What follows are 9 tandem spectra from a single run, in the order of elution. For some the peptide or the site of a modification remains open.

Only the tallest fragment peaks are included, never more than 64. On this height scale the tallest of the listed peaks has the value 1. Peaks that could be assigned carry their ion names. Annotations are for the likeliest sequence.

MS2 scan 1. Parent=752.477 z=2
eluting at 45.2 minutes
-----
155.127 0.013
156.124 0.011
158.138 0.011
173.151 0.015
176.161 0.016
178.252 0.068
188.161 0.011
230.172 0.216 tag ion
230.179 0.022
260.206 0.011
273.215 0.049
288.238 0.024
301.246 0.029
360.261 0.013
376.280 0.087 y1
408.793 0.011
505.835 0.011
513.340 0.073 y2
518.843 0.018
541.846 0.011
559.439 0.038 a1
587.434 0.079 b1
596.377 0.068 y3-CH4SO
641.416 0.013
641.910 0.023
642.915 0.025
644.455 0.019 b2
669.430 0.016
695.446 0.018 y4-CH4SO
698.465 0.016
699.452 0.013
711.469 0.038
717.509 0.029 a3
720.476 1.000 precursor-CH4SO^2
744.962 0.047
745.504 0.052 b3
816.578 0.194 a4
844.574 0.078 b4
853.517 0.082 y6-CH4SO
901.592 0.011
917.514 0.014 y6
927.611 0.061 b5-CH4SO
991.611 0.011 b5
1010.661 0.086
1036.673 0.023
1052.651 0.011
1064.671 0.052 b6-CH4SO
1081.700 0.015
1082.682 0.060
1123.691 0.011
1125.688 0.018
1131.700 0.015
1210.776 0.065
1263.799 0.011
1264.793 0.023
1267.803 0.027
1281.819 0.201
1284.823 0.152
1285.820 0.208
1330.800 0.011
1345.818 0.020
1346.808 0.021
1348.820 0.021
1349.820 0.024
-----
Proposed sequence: [+229.1629]-K[+229.1629]GTVM[+15.9949]HK[+229.1629]
Probability correct: 90%
Modifications: a TMT 6/10/11-plex tag on the N-terminus, a TMT 6/10/11-plex tag on K1, oxidation on M5 and a TMT 6/10/11-plex tag on K7
Intensity explained: 58%
Protein match: Large ribosomal subunit protein bL35 (rpmI, B8FZK1)
Observed mass: 1502.939 Da

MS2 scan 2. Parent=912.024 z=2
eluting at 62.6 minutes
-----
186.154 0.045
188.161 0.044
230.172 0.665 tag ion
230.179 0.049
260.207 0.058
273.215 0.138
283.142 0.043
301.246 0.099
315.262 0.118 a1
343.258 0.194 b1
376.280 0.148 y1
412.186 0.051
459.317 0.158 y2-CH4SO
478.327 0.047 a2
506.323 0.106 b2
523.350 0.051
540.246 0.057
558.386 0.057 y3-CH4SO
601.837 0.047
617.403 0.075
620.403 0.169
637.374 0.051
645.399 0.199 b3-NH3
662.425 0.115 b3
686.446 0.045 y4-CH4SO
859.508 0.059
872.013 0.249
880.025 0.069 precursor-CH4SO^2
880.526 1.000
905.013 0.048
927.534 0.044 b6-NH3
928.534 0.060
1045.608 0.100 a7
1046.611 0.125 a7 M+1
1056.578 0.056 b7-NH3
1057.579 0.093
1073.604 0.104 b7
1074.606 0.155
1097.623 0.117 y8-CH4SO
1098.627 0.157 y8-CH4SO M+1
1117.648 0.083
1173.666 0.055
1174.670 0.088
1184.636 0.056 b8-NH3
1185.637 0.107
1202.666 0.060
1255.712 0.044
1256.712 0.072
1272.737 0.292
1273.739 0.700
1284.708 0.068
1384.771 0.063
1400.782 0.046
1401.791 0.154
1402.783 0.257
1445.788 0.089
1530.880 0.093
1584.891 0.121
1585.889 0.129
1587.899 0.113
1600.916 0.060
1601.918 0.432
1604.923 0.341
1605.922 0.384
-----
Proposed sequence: [+229.1629]-LYRPANEQVM[+15.9949]K[+229.1629]
Probability correct: 90%
Modifications: a TMT 6/10/11-plex tag on the N-terminus, oxidation on M10 and a TMT 6/10/11-plex tag on K11
Intensity explained: 29%
Protein match: Large ribosomal subunit protein bL20 (rplT, B8FZK2)
Observed mass: 1822.033 Da

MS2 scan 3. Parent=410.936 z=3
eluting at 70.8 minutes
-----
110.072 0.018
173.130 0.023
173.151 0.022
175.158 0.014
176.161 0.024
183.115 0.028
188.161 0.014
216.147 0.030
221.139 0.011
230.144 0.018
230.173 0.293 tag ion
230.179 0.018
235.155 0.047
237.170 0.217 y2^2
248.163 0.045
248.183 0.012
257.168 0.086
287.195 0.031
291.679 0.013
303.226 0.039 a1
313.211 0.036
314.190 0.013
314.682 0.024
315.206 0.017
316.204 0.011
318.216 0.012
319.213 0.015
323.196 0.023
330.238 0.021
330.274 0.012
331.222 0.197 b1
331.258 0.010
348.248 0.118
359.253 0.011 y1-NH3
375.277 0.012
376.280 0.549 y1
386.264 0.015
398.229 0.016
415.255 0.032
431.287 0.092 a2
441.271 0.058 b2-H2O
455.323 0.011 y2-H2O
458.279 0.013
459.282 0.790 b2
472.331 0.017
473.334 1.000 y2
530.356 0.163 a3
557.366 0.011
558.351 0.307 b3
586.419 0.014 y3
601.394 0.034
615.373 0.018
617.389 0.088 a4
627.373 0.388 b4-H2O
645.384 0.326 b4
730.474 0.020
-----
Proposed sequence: [+229.1629]-TQVSIPK[+229.1629]
Probability correct: 95%
Modifications: a TMT 6/10/11-plex tag on the N-terminus and a TMT 6/10/11-plex tag on K7
Intensity explained: 83%
Protein match: Ribonucleoside-diphosphate reductase (Dhaf_0267, B8G0R6)
Observed mass: 1229.786 Da

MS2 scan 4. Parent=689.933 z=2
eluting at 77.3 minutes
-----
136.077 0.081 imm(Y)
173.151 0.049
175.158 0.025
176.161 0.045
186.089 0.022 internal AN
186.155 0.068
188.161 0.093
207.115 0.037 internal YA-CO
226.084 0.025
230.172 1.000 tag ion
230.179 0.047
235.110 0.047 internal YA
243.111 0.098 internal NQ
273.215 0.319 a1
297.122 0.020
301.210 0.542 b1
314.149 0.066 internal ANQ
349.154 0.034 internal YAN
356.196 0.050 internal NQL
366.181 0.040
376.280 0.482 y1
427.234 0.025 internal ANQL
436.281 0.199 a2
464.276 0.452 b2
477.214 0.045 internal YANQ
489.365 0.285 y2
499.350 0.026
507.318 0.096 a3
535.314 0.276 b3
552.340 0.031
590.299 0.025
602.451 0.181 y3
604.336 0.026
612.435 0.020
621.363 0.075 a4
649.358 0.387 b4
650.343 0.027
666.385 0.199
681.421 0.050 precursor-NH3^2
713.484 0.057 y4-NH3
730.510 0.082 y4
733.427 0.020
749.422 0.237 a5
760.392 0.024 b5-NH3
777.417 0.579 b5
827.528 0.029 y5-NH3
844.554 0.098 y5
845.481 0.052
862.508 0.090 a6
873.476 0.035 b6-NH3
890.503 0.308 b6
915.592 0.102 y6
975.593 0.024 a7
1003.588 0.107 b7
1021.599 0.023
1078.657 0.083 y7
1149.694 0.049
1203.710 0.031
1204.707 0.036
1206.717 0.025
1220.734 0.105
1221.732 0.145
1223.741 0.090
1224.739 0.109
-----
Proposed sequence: [+229.1629]-AYANQLIK[+229.1629]
Probability correct: 99%
Modifications: a TMT 6/10/11-plex tag on the N-terminus and a TMT 6/10/11-plex tag on K8
Intensity explained: 82%
Protein match: Prokaryotic membrane lipoprotein lipid attachment site profile (Dhaf_4456, B8FVQ8)
Observed mass: 1377.851 Da

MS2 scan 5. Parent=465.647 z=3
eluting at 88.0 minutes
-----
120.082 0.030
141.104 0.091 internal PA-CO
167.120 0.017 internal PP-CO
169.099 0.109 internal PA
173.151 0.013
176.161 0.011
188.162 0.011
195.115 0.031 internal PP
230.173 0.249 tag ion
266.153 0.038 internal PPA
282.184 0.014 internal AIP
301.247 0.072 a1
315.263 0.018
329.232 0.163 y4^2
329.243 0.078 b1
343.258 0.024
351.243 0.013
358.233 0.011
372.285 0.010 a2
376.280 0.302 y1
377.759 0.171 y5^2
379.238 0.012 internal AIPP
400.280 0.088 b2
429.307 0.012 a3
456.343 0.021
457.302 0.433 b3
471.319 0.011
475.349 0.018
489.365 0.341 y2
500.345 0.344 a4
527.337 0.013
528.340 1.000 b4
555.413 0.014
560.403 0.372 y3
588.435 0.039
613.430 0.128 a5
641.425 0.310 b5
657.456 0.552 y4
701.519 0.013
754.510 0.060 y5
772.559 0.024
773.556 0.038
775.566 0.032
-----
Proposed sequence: [+229.1629]-VAGAIPPALK[+229.1629]
Probability correct: 99%
Modifications: a TMT 6/10/11-plex tag on the N-terminus and a TMT 6/10/11-plex tag on K10
Intensity explained: 93%
Protein match: Cytochrome c-type biogenesis protein CcsB (Dhaf_3357, B8G2M5)
Observed mass: 1393.919 Da

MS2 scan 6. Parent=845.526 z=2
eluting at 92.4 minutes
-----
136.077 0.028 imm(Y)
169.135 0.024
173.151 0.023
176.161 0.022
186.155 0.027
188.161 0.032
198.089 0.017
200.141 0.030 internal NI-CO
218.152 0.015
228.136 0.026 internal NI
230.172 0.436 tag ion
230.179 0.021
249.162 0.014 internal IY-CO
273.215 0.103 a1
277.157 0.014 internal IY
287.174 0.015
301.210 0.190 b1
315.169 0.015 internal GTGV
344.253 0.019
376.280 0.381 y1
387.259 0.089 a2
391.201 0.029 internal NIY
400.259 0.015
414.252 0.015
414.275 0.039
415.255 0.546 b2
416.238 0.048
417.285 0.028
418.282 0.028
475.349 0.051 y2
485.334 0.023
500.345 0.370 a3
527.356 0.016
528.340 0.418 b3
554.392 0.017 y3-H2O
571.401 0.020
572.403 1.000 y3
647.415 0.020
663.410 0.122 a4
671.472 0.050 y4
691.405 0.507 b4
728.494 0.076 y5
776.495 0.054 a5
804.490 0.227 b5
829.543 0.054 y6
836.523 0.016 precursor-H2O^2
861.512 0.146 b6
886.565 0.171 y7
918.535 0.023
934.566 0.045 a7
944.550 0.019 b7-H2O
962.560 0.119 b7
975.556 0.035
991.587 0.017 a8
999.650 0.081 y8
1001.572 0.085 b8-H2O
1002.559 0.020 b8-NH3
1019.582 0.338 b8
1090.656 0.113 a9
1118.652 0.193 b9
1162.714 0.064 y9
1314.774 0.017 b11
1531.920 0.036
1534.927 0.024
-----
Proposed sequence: [+229.1629]-ANIYLGTGVPVK[+229.1629]
Probability correct: 99%
Modifications: a TMT 6/10/11-plex tag on the N-terminus and a TMT 6/10/11-plex tag on K12
Intensity explained: 91%
Protein match: Uncharacterized protein (Dhaf_3280, B8G2E8)
Observed mass: 1689.037 Da

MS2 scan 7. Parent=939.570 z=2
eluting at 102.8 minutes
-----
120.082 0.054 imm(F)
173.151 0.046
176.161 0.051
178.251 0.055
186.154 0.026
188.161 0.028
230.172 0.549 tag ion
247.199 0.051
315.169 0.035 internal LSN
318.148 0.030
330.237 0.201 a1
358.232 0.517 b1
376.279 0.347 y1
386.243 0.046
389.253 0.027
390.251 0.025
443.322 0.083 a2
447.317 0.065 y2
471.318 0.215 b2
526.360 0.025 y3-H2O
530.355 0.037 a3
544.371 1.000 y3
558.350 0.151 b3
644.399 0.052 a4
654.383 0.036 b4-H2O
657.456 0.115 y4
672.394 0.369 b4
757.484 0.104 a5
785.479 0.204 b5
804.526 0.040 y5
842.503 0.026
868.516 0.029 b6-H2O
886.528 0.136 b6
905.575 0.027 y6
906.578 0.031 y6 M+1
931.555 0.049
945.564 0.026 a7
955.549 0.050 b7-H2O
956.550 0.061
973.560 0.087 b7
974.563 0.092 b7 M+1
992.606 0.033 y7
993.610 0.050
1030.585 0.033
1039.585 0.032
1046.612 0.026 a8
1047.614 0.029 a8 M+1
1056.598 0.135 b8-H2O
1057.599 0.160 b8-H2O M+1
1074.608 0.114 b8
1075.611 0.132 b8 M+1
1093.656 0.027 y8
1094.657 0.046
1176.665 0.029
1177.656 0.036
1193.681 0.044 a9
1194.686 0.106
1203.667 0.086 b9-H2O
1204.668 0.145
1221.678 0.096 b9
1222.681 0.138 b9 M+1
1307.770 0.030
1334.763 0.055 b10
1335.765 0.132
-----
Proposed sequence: [+229.1629]-QLSNLTSTFIPAK[+229.1629]
Probability correct: 99%
Modifications: a TMT 6/10/11-plex tag on the N-terminus and a TMT 6/10/11-plex tag on K13
Intensity explained: 83%
Protein match: AAA ATPase (Dhaf_0648, B8FVS7)
Observed mass: 1877.125 Da

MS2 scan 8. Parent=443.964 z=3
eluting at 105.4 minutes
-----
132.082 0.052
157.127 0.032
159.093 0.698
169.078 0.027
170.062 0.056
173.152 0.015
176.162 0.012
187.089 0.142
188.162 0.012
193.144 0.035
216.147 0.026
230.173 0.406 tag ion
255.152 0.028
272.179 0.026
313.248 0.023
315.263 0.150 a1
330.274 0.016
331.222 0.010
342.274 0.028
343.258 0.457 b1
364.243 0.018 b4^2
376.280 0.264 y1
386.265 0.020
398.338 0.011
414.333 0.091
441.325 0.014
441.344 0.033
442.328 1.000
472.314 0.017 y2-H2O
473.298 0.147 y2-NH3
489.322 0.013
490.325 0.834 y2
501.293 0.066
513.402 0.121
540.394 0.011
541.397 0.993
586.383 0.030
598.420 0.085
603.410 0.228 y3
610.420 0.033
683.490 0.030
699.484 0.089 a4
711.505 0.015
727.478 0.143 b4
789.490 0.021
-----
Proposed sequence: [+229.1629]-IDRLLNK[+229.1629]
Probability correct: 65%
Observed mass: 1328.870 Da

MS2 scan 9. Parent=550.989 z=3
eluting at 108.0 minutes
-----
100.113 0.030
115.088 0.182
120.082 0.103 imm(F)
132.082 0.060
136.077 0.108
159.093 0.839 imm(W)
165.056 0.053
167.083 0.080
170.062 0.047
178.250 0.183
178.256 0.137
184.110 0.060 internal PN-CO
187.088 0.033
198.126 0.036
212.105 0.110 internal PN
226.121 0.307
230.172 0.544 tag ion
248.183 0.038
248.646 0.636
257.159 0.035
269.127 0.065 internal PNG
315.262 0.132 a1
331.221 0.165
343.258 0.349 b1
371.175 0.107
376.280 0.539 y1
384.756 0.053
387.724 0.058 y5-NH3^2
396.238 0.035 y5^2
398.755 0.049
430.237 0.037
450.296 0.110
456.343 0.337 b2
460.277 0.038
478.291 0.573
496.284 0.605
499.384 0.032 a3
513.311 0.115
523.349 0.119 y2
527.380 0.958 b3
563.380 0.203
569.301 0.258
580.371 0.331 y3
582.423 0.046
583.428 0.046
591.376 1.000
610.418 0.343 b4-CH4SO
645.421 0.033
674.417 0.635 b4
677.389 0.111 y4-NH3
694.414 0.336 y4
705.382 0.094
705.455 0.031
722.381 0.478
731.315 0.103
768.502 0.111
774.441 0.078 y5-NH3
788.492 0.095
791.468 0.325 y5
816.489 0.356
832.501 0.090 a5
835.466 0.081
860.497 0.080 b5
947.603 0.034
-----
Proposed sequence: [+229.1629]-LLAM[+15.9949]WPNGFK[+229.1629]
Probability correct: 90%
Modifications: a TMT 6/10/11-plex tag on the N-terminus, oxidation on M4 and a TMT 6/10/11-plex tag on K10
Intensity explained: 49%
Protein match: TRAP dicarboxylate transporter, DctP subunit (Dhaf_1067, B8FZQ3)
Observed mass: 1649.945 Da

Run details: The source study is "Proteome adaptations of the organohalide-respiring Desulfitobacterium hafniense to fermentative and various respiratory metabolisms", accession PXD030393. Taxonomy: Desulfitobacterium hafniense DCB-2. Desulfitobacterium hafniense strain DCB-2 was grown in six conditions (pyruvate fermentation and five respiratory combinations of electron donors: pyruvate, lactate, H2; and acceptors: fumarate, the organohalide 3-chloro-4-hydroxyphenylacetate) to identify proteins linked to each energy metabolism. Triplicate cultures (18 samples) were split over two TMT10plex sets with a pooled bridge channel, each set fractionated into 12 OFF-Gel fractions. Protein digestion was performed with trypsin. Instrument and fragmentation method: Orbitrap Fusion Lumos, HCD.